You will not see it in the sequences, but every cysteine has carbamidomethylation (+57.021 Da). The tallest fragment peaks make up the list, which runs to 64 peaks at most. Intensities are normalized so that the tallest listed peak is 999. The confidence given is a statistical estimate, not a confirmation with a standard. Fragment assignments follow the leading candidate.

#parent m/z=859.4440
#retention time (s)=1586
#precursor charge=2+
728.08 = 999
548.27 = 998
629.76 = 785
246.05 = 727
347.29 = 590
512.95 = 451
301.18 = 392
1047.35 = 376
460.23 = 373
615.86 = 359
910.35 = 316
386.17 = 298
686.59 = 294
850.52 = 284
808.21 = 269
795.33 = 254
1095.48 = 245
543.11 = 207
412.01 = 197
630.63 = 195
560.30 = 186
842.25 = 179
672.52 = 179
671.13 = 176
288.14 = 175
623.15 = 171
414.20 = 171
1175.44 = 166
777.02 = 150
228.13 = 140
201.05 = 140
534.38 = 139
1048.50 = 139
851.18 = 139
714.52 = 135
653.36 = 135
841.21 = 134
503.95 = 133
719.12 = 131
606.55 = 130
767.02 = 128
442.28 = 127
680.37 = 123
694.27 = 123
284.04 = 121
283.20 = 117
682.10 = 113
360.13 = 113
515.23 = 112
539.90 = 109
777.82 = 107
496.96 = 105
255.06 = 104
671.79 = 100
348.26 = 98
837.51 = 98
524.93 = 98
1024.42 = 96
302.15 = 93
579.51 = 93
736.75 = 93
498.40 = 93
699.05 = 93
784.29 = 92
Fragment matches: {"y2 +VK": 246.05, "y3 +T": 347.29, "y4 +L": 460.23, "y5 +Y": 623.15, "y6 +A": 694.27, "y8 +SE": 910.35, "y9 +H": 1047.35, "y10 +Q": 1175.44, "y13²⁺ +DIE": 767.02, "y14²⁺ +G": 795.33, "b3 +KGD": 301.18, "b4 +I": 414.20, "b5 +E": 543.11, "b6 +Q": 671.13, "b7 +H": 808.21, "b9 +SE": 1024.42, "b9²⁺": 512.95, "b10 +A": 1095.48, "b10²⁺": 548.27, "b11²⁺ +Y": 629.76, "y2-H2O": 228.13, "b3-NH3": 284.04, "a4": 386.17, "a5 or y9-H2O²⁺": 515.23, "p-H2O²⁺": 850.52, "y9 isotope": 1048.50}
Assignment: KGDIEQHSEAYLTVK, firm
Modifications: none; Elemental formula: C75H120N20O26; Precursor error: +3.0 ppm; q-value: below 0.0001; From protein: Toxin YokI (yokI, O31998); Organism: Bacillus subtilis

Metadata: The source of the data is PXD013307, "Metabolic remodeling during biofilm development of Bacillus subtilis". The sample comes from Bacillus subtilis subsp. subtilis NCIB 3610 = ATCC 6051 = DSM 10. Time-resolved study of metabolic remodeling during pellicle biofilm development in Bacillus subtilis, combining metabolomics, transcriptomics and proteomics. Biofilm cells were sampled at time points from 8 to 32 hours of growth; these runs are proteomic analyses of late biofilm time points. Sample details: strain: NCIB 3610; material: pellicle biofilm cells; time: 28 h. enzyme=trypsin. Fragmentation mode: HCD. Expect fragment mass errors of up to 0.5 m/z.